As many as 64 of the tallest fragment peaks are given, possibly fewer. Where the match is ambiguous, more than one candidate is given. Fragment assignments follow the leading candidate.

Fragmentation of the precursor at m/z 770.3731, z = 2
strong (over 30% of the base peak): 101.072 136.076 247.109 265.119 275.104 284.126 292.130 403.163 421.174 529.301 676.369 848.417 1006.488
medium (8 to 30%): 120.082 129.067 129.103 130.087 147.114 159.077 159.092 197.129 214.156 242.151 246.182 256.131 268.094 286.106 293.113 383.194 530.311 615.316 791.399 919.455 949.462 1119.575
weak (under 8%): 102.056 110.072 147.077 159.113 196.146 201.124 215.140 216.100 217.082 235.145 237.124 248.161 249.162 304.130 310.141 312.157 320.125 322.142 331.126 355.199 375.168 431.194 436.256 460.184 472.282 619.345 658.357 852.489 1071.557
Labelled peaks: 147.114 y(1), 246.182 y(2), 529.301 y(4), 676.369 y(5), 791.399 y(6), 848.417 y(7), 919.455 y(8), 1006.488 y(9), 1119.575 y(10), 293.113 b(2), 421.174 b(3), 129.103 y(1)-H2O, 130.087 y(1)-NH3, 658.357 y(5)-H2O, 615.316 y(11)-H2O^2, 275.104 b(2)-H2O, 403.163 b(3)-H2O, 102.056 a(1), 265.119 a(2), 129.067 internal AG, 159.077 internal SA, 201.124 internal IS, 214.156 internal QI-CO, 216.100 internal SAG, 242.151 internal QI, 256.131 internal PE(cam)-CO, 284.126 internal PE(cam), 292.130 internal YQ, 320.125 internal GDF, 331.126 internal SAGD, 383.194 internal PE(cam)V, 431.194 internal FPE(cam), 101.072 immonium Q, 120.082 immonium F, 136.076 immonium Y
Call: EYQISAGDFPE(cam)VK 0.75

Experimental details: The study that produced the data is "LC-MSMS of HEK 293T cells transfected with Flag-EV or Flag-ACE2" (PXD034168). Sample organism: Homo sapiens. Conditions of this sample: strain: HEK293T; material: cell lysate; genotype: Flag empty vector; treatment: bait: none (Flag empty vector control); extract: anti-FLAG M2 immunoprecipitation, whole gel lane. Enzyme: trypsin. The peptide ions were fragmented by HCD; the mass spectrometer was Q Exactive HF.